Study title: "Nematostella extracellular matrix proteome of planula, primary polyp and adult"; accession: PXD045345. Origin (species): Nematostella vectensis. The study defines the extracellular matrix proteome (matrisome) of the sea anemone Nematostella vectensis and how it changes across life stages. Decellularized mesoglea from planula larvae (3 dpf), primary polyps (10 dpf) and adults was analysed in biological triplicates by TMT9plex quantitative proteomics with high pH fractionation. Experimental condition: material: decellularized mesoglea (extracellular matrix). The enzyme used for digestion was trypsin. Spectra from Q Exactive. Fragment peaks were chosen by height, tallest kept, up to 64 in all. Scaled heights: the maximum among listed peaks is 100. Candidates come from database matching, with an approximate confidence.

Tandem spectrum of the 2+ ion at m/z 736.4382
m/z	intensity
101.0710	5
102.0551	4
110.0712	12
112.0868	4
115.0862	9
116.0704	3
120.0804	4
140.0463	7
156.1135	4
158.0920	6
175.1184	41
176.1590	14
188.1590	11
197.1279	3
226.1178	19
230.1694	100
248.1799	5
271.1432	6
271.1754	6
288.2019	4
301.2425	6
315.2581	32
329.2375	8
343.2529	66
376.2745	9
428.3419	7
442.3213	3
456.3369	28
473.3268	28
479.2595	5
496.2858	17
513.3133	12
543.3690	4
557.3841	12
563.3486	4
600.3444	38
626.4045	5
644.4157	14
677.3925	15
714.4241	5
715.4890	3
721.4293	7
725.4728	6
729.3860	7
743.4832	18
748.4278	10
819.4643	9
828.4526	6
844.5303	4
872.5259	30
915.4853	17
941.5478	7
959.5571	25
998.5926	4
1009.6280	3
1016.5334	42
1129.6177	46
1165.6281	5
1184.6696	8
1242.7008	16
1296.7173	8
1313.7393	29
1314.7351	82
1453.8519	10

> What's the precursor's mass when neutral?
First m/z − 1.00728, then × 2: 1470.862 Da.

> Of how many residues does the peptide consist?
It contains 11 residues.

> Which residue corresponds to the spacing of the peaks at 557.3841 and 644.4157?
Difference 87.0316, in line with serine (S) (residue mass 87.0320).

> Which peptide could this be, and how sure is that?
#1 (tmt)-LITSVESPQLR 99%

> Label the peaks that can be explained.
  175.1184 y1
  288.2019 y2
  513.3133 y4
  600.3444 y5
  729.3860 y6
  828.4526 y7
  915.4853 y8
  1016.5334 y9
  1129.6177 y10
  343.2529 b1
  456.3369 b2
  557.3841 b3
  644.4157 b4
  743.4832 b5
  872.5259 b6
  959.5571 b7
  1184.6696 b9
  158.0920 y1-NH3
  271.1754 y2-NH3
  496.2858 y4-NH3
  626.4045 b4-H2O
  725.4728 b5-H2O
  941.5478 b7-H2O
  315.2581 a1
  428.3419 a2
  715.4890 a5
  844.5303 a6
  226.1178 internal PQ
  101.0710 imm. Q
  102.0551 imm. E
  112.0868 imm. R-NH3
  230.1694 whole tag

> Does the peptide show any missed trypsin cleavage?
Missed sites: 0.

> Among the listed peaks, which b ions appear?
b1, b2, b3, b4, b5, b6, b7 and b9.